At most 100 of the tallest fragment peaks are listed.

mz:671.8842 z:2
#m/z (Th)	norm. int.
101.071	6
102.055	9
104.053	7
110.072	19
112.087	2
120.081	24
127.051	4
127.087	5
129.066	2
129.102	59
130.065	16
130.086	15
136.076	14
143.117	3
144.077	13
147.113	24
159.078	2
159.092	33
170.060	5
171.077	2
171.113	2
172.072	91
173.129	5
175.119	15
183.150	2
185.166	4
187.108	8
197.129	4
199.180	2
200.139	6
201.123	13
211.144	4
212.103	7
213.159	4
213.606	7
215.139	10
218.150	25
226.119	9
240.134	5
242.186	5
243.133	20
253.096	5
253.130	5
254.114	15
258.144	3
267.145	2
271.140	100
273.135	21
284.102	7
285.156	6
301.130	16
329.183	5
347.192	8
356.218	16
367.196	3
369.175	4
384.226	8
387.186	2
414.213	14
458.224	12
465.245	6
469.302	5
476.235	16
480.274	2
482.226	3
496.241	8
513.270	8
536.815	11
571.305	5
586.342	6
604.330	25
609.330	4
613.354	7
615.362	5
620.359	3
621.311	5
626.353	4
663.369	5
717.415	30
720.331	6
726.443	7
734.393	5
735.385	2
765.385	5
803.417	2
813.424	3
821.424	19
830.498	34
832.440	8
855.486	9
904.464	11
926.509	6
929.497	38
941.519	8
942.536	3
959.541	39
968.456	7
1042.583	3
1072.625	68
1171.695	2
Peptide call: NGVLEIIKEEAK
Est. probability: 99%
Calculated monoisotopic mass: 1341.7504 Da
Explained intensity: 62%
What each peak is: 147.113 = y1+ +K, 218.150 = y2+ +A, 347.192 = y3+ +E, 476.235 = y4+ +E, 604.330 = y5+ +K, 717.415 = y6+ +I, 830.498 = y7+ +I, 959.541 = y8+ +E, 480.274 = y8++, 1072.625 = y9+ +L, 536.815 = y9++, 1171.695 = y10+ +V, 172.072 = b2+ +NG, 271.140 = b3+ +V, 384.226 = b4+ +L, 513.270 = b5+ +E, 626.353 = b6+ +I, 129.102 = y1-H2O+, 130.086 = y1-NH3+, 200.139 = y2-H2O+, 201.123 = y2-NH3+, 329.183 = y3-H2O+, 458.224 = y4-H2O+, 253.130 = b3-H2O+, 254.114 = b3-NH3+, 367.196 = b4-NH3+, 496.241 = b5-NH3+, 609.330 = b6-NH3+, 144.077 = a2+, 663.369 = precursor-NH3++, 185.166 = internal-VL-CO, 213.159 = internal-VL, 215.139 = internal-LE-CO, 240.134 = internal-KE-H2O, 242.186 = internal-IK, 243.133 = internal-LE, 258.144 = internal-KE, 356.218 = internal-LEI, 369.175 = internal-KEE-H2O, 387.186 = internal-KEE, 469.302 = internal-LEII, 102.055 = immonium E

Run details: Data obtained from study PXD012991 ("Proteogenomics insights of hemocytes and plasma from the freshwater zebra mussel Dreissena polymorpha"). Sampled organism(s): Dreissena polymorpha. Proteins were subjected to digestion with trypsin. Instrument = Q Exactive.